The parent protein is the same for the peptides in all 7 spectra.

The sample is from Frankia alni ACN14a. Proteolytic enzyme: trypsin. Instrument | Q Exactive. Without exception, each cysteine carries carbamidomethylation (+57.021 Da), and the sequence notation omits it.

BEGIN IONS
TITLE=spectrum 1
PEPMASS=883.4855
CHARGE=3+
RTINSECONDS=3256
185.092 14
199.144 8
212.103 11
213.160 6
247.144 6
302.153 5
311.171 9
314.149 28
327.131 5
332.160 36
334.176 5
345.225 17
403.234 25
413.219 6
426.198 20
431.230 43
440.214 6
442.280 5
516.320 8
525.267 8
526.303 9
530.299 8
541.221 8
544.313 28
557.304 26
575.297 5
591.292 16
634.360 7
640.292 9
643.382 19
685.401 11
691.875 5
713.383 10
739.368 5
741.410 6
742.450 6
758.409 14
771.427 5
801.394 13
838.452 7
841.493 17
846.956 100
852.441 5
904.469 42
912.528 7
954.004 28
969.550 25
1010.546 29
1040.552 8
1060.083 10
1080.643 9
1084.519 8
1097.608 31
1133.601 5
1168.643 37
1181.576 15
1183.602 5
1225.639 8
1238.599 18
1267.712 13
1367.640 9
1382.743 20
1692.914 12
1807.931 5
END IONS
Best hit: VVPSFVLVDPNVDVAGAGAGVKPDAVR, very high, 99%
Peak identities:
- 345.23: y3
- 557.30: y5
- 685.40: y6
- 841.49: y8
- 912.53: y9
- 969.55: y10
- 1097.61: y12
- 1168.64: y13
- 1267.71: y14
- 634.36: y14^2
- 1382.74: y15
- 691.88: y15^2
- 741.41: y16^2
- 1692.91: y18
- 846.96: y18^2
- 904.47: y19^2
- 954.00: y20^2
- 1010.55: y21^2
- 1060.08: y22^2
- 199.14: b2
- 530.30: b5
- 742.45: b7
- 185.09: PS internal
- 212.10: PN internal
- 213.16: VL internal
- 247.14: FV internal
- 311.17: PNV internal
- 314.15: PSF-18 internal
- 327.13: DPN internal
- 332.16: PSF internal
- 334.18: SFV internal
- 426.20: VDPN internal
- 431.23: VPSF internal
- 525.27: PNVDV internal
- 544.31: PSFVL internal
- 643.38: PSFVLV internal

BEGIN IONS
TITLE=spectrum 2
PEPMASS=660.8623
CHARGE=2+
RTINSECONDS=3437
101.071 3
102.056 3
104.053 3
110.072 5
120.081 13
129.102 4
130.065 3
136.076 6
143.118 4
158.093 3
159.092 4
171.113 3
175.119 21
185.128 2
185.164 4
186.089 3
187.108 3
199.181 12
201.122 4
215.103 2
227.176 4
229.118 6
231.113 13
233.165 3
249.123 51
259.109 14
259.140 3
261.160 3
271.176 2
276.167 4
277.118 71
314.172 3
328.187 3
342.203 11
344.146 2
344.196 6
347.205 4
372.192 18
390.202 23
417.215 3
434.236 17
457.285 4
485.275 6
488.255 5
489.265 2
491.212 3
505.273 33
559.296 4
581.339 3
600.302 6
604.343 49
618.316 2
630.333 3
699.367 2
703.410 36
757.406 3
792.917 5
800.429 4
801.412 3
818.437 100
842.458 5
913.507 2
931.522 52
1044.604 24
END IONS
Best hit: EFLIDVVASATR, very high, 99%
Peak identities:
- 175.12: y1
- 276.17: y2
- 347.21: y3
- 434.24: y4
- 505.27: y5
- 604.34: y6
- 703.41: y7
- 818.44: y8
- 931.52: y9
- 1044.60: y10
- 277.12: b2
- 390.20: b3
- 618.32: b5
- 158.09: y1-17
- 259.14: y2-17
- 800.43: y8-18
- 801.41: y8-17
- 913.51: y9-18
- 259.11: b2-18
- 372.19: b3-18
- 485.28: b4-18
- 600.30: b5-18
- 699.37: b6-18
- 102.06: a1
- 249.12: a2
- 143.12: VA-28 internal
- 171.11: VA internal
- 187.11: DV-28 internal
- 199.18: LI-28 internal
- 201.12: ID-28 internal
- 215.10: DV internal
- 227.18: LI internal
- 229.12: ID internal
- 233.17: FL-28 internal
- 261.16: FL internal
- 314.17: DVV internal
- 328.19: IDV internal
- 342.20: LID internal
- 120.08: Imm-F

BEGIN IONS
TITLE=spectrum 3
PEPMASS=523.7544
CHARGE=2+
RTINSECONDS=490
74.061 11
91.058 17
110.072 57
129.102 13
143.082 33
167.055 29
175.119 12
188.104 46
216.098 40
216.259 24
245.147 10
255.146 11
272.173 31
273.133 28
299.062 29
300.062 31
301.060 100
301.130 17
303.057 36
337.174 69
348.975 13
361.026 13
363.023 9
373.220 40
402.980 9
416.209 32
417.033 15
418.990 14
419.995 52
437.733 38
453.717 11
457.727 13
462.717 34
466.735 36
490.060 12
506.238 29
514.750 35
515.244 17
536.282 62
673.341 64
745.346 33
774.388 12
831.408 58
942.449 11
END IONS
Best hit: NTGTHYTPR, very high, 99%
Peak identities:
- 175.12: y1
- 272.17: y2
- 373.22: y3
- 536.28: y4
- 673.34: y5
- 337.17: y5^2
- 774.39: y6
- 831.41: y7
- 416.21: y7^2
- 466.74: y8^2
- 216.10: b2
- 255.15: y2-17
- 457.73: y8-18^2
- 188.10: a2
- 514.75: precursor-18^2
- 515.24: precursor-17^2
- 273.13: HY-28 internal
- 301.13: HY internal
- 74.06: Imm-T
- 110.07: Imm-H

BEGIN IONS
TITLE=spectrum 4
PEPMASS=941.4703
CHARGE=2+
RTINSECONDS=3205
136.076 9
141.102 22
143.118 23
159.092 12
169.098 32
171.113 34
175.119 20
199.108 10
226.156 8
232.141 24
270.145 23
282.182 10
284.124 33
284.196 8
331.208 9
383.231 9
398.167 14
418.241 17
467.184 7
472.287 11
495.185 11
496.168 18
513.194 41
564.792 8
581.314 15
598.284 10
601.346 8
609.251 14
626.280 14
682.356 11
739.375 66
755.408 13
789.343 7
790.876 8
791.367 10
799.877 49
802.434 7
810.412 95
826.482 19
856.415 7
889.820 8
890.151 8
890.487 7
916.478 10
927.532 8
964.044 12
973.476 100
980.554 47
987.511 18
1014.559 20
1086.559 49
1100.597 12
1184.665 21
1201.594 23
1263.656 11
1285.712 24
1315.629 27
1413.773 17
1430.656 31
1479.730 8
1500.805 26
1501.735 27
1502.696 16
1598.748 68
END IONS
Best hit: GLLPADNDLYAGTYSVGR, very high, 99%
Peak identities:
- 175.12: y1
- 232.14: y2
- 331.21: y3
- 418.24: y4
- 682.36: y6
- 739.38: y7
- 810.41: y8
- 973.48: y9
- 1086.56: y10
- 1201.59: y11
- 1315.63: y12
- 1430.66: y13
- 1598.75: y15
- 799.88: y15^2
- 856.42: y16^2
- 171.11: b2
- 284.20: b3
- 790.88: y15-18^2
- 791.37: y15-17^2
- 143.12: a2
- 141.10: PA-28 internal
- 169.10: PA internal
- 282.18: LPA internal
- 284.12: PAD internal
- 398.17: PADN internal
- 513.19: PADND internal
- 626.28: PADNDL internal
- 136.08: Imm-Y

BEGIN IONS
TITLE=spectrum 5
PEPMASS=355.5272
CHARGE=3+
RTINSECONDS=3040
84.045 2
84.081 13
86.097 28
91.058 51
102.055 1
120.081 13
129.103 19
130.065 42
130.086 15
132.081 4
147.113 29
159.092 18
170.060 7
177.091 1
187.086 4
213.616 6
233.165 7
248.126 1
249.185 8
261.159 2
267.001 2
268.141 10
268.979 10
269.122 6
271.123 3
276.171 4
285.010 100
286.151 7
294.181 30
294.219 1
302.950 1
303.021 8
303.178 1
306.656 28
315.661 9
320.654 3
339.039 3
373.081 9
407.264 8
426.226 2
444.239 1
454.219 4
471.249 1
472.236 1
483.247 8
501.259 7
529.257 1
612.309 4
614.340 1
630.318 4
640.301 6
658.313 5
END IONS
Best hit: ERWWIFK, very high, 99%
Peak identities:
- 147.11: y1
- 294.18: y2
- 407.26: y3
- 286.15: b2
- 472.24: b3
- 658.31: b4
- 129.10: y1-18
- 130.09: y1-17
- 276.17: y2-18
- 268.14: b2-18
- 269.12: b2-17
- 454.22: b3-18
- 640.30: b4-18
- 320.65: b4-18^2
- 102.06: a1
- 444.24: a3
- 630.32: a4
- 84.05: Imm-E-18
- 84.08: Imm-K-17
- 86.10: Imm-L/I
- 120.08: Imm-F
- 159.09: Imm-W

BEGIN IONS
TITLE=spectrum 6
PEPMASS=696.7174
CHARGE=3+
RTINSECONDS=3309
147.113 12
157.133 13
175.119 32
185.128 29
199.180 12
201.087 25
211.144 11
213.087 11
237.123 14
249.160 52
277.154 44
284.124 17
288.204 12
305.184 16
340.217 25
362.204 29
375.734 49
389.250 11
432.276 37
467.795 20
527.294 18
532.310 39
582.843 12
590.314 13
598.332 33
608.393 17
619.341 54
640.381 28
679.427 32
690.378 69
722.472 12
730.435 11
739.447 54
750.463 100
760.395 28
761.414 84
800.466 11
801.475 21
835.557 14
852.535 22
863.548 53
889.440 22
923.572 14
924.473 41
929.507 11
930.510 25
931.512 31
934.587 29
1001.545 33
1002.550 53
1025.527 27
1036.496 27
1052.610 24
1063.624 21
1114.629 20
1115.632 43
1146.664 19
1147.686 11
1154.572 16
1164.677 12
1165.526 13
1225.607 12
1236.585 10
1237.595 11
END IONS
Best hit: GRPLLAAALAETYAASGLGSAK, very high, 99%
Peak identities:
- 147.11: y1
- 305.18: y3
- 362.20: y4
- 532.31: y6
- 619.34: y7
- 690.38: y8
- 761.41: y9
- 924.47: y10
- 1025.53: y11
- 1154.57: y12
- 1225.61: y13
- 608.39: b6
- 679.43: b7
- 340.22: b7^2
- 750.46: b8
- 375.73: b8^2
- 863.55: b9
- 432.28: b9^2
- 934.59: b10
- 467.80: b10^2
- 1063.62: b11
- 1164.68: b12
- 582.84: b12^2
- 929.51: y20-17^2
- 1146.66: b12-18
- 722.47: a8
- 835.56: a9
- 157.13: LA-28 internal
- 185.13: LA internal
- 201.09: AE internal
- 211.14: PL internal

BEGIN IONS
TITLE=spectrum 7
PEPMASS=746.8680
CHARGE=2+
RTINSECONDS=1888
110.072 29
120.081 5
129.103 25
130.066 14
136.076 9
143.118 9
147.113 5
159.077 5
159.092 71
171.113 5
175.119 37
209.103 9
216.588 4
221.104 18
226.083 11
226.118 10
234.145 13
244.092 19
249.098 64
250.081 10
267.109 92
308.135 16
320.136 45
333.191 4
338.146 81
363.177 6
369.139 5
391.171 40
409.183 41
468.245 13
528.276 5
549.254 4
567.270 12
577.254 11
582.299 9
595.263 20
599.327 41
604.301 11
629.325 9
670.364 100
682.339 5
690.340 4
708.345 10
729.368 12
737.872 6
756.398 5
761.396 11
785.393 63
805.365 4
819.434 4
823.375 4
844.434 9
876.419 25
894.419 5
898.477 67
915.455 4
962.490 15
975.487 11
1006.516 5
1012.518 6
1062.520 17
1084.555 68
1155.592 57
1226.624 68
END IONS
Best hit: EHAAWLDAPAAGQR, very high, 99%
Peak identities:
- 175.12: y1
- 599.33: y6
- 670.36: y7
- 785.39: y8
- 898.48: y9
- 1084.56: y10
- 1155.59: y11
- 1226.62: y12
- 267.11: b2
- 338.15: b3
- 409.18: b4
- 595.26: b5
- 708.35: b6
- 823.38: b7
- 894.42: b8
- 567.27: b11^2
- 582.30: y6-17
- 249.10: b2-18
- 320.14: b3-18
- 391.17: b4-18
- 577.25: b5-18
- 690.34: b6-18
- 805.37: b7-18
- 209.10: HA internal
- 110.07: Imm-H
- 159.09: Imm-W

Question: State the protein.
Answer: site-specific DNA-methyltransferase (adenine-specific) (FRAAL0249, Q0RU18).

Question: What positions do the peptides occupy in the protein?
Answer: EHAAWLDAPAAGQR (83-96), VVPSFVLVDPNVDVAGAGAGVKPDAVR (170-196), GLLPADNDLYAGTYSVGR (373-390), GRPLLAAALAETYAASGLGSAK (542-563), NTGTHYTPR (631-639), EFLIDVVASATR (979-990), ERWWIFK (1201-1207).

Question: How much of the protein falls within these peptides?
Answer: The sequence coverage is 109 of 1439 residues, equal to 8%.